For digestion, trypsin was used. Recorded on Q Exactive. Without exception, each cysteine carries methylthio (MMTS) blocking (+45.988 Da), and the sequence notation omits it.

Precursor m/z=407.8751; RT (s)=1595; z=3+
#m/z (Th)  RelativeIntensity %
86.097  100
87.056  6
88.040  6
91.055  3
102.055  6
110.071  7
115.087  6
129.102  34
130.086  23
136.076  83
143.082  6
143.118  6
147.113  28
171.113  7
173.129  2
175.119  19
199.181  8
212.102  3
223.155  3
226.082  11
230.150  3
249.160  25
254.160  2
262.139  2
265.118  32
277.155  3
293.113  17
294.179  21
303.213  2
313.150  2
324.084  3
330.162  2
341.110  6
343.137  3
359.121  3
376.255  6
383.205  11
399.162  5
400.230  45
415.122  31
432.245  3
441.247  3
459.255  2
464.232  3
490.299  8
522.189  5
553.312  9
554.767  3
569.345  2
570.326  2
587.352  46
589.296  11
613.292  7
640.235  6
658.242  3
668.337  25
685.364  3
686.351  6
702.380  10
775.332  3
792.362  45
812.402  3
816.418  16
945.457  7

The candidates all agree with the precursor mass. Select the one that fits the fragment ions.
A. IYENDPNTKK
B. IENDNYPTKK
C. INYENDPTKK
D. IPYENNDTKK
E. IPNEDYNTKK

Answer: A
Ion types: b and y; matched: 10 for A, 3 for B, 4 for C, 3 for D and 4 for E.

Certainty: very strong
Ions assigned: {"imm L/I": 86.10, "imm N": 87.06, "imm D": 88.04, "imm E": 102.06, "y1-H2O": 129.10, "y1-NH3": 130.09, "imm Y": 136.08, "y1": 147.11, "int. PN": 212.10, "int. TK": 230.15, "a2": 249.16, "int. YE-CO": 265.12, "b2": 277.16, "int. YE": 293.11, "y5++": 294.18, "int. PNT": 313.15, "int. END-H2O": 341.11, "int. END": 359.12, "y3": 376.26, "int. PNTK": 441.25, "y8-H2O++": 464.23, "y4": 490.30, "y9++": 554.77, "y5-H2O": 569.35, "y5-NH3": 570.33, "y5": 587.35, "y6": 702.38, "y7": 816.42, "y8": 945.46}